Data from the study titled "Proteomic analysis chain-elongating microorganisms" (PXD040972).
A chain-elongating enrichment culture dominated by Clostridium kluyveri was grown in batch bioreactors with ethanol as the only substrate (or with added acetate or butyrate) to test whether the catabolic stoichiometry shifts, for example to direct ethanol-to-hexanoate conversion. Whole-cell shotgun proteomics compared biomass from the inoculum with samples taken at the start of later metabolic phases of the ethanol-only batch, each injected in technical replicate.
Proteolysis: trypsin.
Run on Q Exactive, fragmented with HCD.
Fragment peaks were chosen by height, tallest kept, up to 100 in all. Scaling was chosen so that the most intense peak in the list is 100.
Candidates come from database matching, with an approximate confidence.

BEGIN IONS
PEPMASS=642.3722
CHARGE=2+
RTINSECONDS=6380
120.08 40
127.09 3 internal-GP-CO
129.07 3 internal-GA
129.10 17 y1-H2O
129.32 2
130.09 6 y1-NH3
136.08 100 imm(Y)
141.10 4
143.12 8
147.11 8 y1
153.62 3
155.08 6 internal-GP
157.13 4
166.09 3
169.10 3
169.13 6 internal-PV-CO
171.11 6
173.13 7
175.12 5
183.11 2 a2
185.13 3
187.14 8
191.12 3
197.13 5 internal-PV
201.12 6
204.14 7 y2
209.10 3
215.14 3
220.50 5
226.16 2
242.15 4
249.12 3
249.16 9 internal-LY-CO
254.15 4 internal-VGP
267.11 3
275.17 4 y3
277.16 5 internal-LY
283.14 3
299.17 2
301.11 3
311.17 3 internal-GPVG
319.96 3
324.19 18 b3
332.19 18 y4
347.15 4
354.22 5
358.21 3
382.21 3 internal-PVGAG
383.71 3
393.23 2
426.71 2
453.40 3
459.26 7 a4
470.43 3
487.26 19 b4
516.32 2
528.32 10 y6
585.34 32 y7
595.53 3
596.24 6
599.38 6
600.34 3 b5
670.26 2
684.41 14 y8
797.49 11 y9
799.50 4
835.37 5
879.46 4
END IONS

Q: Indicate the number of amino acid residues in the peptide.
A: The peptide has 13 residues.

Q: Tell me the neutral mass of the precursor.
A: The expression (m/z − 1.00728) × 2 evaluates to 1282.730 Da.

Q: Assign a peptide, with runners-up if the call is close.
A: (-17.03)-QVLYLVGPVGAGK
Confidence in the match: near certain, 99%
Runners-up: none found

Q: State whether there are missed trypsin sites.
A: No.

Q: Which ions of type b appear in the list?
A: b3, b4 and b5.

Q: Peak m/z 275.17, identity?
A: m/z: 275.17 | Ion: y3 | Description: the last 3 residues (AGK), charge 1+

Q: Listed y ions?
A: y1, y2, y3, y4, y6, y7, y8 and y9.